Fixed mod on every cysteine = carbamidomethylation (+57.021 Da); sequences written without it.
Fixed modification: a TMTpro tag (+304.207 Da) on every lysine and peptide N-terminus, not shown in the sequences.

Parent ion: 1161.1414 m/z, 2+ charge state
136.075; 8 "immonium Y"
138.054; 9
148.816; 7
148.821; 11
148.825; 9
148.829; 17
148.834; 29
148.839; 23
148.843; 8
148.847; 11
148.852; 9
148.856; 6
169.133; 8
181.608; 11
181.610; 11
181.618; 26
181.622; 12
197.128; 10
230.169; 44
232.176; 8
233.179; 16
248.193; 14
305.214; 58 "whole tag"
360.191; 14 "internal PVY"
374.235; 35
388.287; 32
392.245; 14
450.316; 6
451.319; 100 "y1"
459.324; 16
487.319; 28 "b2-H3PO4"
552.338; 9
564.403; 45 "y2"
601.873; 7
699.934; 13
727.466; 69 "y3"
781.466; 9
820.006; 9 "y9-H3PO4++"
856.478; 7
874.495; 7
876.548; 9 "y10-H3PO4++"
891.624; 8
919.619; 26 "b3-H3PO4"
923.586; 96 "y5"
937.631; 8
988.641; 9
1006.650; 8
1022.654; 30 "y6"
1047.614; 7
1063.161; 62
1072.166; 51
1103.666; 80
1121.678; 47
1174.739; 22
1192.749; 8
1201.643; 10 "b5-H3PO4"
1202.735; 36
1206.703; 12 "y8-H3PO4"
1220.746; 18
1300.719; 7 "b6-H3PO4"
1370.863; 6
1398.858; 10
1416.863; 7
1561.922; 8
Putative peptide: S[Phospho]IKS[Phospho]DVPVYLK
Estimated probability: 0.99
Formula: C82[13C]21H174N16[15N]6O32P2; Mass error: +0.7 ppm; Share of listed intensity explained: 38%; Cleavages seen: 5 of 10; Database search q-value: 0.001; Protein's organism: Homo sapiens; Measured neutral mass: 2320.268 Da

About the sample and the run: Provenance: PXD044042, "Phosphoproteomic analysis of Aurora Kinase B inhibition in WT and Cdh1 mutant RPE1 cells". organism=Homo sapiens. The sample: strain: RPE1; material: cells; tmt mix: wild type and Cdh1 mutant, barasertib and untreated. The peptides come from proteins digested with trypsin. Instrument and fragmentation method: Orbitrap Eclipse, HCD.